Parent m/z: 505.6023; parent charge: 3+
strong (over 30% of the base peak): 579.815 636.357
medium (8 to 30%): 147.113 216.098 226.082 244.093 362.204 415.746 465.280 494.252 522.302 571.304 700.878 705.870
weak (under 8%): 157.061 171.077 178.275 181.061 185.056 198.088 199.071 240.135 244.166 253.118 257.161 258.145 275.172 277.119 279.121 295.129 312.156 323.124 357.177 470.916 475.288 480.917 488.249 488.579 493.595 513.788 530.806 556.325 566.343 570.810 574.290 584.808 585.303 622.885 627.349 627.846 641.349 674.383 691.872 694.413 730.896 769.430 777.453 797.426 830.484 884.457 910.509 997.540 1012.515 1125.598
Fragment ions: y1 (147.113); y2 (275.172); y3 (362.204); y4 (475.288); y6 (674.383); y7 (830.484); y7^2+ (415.746); y8^2+ (465.280); y9^2+ (522.302); y10^2+ (579.815); y11^2+ (636.357); y12^2+ (700.878); b2 (244.093); b3 (357.177); y2-H2O (257.161); y2-NH3 (258.145); y9-NH3^2+ (513.788); y10-H2O^2+ (570.810); y10-NH3^2+ (571.304); y11-H2O^2+ (627.349); y11-NH3^2+ (627.846); y12-H2O^2+ (691.872); b2-H2O (226.082); a2 (216.098)
Call: NELDNVRAQLSQK (confidence 0.99)
Mods: none | Chemical formula: C62H107N21O23 | Calculated monoisotopic mass: 1513.7849 Da | Matched intensity: 65% | Backbone bonds with an ion: 11 of 12 | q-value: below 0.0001 | Organism: Homo sapiens | Residues whose order the peaks leave open: A8-Q9

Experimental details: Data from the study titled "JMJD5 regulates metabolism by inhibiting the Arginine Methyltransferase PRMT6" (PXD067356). Species listed for the study: Homo sapiens and Mus musculus. Digestion was done with trypsin. Fragmentation by HCD; spectra measured on Orbitrap Fusion Lumos.